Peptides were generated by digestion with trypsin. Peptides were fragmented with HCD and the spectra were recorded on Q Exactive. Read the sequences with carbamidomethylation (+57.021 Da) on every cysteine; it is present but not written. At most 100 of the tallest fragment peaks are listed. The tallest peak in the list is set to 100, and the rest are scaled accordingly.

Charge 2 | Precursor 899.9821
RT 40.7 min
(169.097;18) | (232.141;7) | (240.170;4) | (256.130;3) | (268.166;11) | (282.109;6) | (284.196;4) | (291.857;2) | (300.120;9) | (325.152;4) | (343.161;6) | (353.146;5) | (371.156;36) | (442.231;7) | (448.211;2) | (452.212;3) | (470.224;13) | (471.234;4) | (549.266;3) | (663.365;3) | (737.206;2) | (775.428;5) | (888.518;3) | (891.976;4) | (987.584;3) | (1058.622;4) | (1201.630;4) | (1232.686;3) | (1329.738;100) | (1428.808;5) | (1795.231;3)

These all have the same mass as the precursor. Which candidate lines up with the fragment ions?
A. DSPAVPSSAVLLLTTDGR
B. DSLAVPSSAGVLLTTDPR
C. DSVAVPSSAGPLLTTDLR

A, namely DSPAVPSSAVLLLTTDGR.

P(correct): 99%
Identified fragments:
- internal PA, 169.10
- y2, 232.14
- internal SPA, 256.13
- internal PAV, 268.17
- b3-H2O, 282.11
- internal AVL, 284.20
- b3, 300.12
- a4, 343.16
- b4-H2O, 353.15
- b4, 371.16
- a5, 442.23
- y4, 448.21
- b5-H2O, 452.21
- b5, 470.22
- y5, 549.27
- y7, 775.43
- y8, 888.52
- y9, 987.58
- y10, 1058.62
- y12, 1232.69
- y13, 1329.74
- y14, 1428.81